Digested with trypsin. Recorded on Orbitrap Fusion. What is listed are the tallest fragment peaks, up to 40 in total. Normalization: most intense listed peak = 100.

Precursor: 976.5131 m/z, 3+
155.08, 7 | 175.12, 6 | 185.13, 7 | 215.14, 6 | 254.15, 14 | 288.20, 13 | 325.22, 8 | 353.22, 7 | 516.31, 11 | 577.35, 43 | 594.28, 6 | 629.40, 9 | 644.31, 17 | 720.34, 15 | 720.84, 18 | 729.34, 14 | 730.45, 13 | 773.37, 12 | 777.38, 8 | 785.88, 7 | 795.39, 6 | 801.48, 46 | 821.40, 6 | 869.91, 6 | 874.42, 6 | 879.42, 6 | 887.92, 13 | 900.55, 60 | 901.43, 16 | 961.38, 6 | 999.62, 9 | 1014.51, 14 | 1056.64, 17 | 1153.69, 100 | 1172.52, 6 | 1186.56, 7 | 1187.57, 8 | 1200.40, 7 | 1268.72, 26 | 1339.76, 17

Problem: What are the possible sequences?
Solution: {"IASKEEDQLGDTSTLADPGVVATLVELR": "99%"}

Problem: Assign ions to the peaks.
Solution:
1153.69	y11
900.55	y8
801.48	y7
577.35	y11++
1268.72	y12
1056.64	y10
1339.76	y13
644.31	b12++
901.43	b8
729.34	b14-H2O++
1014.51	b9
254.15	b3-H2O
887.92	b17++
730.45	y6
288.20	y2
773.37	b7
516.31	y4
999.62	y9
629.40	y5
1187.57	b11 isotope
155.08	int(PG)
353.22	int(PGVV)
1186.56	b11
185.13	b2
785.88	b15-H2O++
821.40	b16-H2O++
175.12	y1
215.14	int(TL)

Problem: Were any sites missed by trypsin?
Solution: It contains 1, located after K4.

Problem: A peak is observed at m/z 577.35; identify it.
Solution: Peak m/z 577.35 -> y11++: the last 11 residues (PGVVATLVELR), charge 2+.

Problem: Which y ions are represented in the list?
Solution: y1, y2, y4, y5, y6, y7, y8, y9, y10, y11, y12 and y13.